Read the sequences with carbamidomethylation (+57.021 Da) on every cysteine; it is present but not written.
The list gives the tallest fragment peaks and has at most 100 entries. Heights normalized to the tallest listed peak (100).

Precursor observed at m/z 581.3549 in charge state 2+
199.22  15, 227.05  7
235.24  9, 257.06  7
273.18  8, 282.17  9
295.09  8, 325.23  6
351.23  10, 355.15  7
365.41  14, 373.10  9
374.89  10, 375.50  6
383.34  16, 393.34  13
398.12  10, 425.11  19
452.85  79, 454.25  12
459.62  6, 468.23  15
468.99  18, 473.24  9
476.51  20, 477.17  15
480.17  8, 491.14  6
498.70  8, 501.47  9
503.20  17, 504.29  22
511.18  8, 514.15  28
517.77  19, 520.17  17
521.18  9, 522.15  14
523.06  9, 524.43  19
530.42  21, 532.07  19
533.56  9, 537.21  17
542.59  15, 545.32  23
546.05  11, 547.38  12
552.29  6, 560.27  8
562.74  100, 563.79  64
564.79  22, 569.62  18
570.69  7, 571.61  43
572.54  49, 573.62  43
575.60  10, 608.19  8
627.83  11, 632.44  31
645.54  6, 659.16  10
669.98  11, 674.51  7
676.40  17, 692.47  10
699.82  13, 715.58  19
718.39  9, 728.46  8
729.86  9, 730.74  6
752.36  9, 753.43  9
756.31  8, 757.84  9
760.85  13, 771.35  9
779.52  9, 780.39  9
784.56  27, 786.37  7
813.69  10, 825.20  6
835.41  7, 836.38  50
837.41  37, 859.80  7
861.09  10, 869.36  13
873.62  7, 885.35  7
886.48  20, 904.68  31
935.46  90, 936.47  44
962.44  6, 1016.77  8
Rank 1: ILVGFPQIFK [almost certain, 99%]
Modified residues: none
Chemical formula: C59H92N12O12
Calculated monoisotopic mass: 1160.6958 Da
Bonds covered: 4 of 9
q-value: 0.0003
Species: Ceratopteris richardii
Precursor neutral mass: 1160.695 Da
What each peak is: 632.44 -> y(5)+; 779.52 -> y(6)+; 836.38 -> y(7)+; 935.46 -> y(8)+; 227.05 -> b(2)+; 383.34 -> b(4)+; 530.42 -> b(5)+; 199.22 -> a(2)+; 355.15 -> a(4)+; 572.54 -> parent-H2O++; 936.47 -> y(8)+ M+1

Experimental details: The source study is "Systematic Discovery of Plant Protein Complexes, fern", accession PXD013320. Origin (species): Ceratopteris richardii. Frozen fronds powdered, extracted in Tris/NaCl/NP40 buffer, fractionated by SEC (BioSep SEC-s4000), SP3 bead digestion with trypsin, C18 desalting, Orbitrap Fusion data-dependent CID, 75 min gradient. Proteins were digested with trypsin. Recorded on Orbitrap Fusion. The fragment scans are low resolution (about ±0.5 m/z).